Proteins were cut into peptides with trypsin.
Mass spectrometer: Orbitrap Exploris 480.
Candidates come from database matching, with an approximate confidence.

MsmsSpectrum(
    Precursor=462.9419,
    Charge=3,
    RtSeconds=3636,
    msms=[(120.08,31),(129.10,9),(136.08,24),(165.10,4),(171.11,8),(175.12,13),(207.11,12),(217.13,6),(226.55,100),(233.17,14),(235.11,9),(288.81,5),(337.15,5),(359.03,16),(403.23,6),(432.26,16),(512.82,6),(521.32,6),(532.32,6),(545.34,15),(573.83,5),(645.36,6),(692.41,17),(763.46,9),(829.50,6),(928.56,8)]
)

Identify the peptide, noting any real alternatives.
TPFIVALNKIDR
Probability correct: 99%

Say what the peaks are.
120.08 Imm-F
171.11 a2+
175.12 y1+
403.23 y3+
512.82 y9-NH3++
521.32 y9++
645.36 y5+
829.50 y7+
928.56 y8+